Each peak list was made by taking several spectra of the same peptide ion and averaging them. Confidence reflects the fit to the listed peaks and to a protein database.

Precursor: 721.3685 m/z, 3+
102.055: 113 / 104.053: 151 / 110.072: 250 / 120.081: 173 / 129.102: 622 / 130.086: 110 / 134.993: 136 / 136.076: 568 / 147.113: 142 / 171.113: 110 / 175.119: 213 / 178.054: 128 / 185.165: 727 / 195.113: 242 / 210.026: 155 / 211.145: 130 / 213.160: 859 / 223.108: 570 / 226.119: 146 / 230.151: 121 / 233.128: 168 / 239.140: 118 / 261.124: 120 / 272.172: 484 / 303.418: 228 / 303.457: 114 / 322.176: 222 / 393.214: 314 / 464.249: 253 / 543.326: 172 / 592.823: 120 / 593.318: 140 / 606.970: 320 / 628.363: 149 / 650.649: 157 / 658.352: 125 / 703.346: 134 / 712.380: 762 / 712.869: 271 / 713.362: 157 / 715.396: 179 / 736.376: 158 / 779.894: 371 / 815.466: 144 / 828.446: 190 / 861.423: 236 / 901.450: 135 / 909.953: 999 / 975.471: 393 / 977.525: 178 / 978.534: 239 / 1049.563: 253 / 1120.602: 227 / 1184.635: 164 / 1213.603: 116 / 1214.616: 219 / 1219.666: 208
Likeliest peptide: VIMPYSTADGGNKGIDISAPR
Chance of being right: 99%
Other candidates: none found
Calculated mass: 2161.0838 Da; Cleavages seen: 10 of 20; Source protein: Uncharacterized lipoprotein YgeR (ygeR, Q46798); Residues: 134-154; Taxon: Escherichia coli
Annotated peaks: 104.053 [Imm-M], 136.076 [Imm-Y], 171.113 [int. GI], 175.119 [y(1)], 185.165 [a(2)], 213.160 [b(2)], 233.128 [int. PY-CO], 261.124 [int. PY], 272.172 [y(2)], 543.326 [y(5)], 592.823 [y(12)(2+)], 593.318 [y(12)(2+)+i], 606.970 [y(18)(3+)], 650.649 [y(19)(3+)], 658.352 [y(6)], 736.376 [y(15)(2+)], 779.894 [y(16)(2+)], 861.423 [y(17)(2+)], 901.450 [b(18)-H2O(2+)], 909.953 [y(18)(2+)], 975.471 [y(19)(2+)], 1184.635 [y(12)]

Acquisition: The sample comes from Escherichia coli. Which fragmentation method? HCD.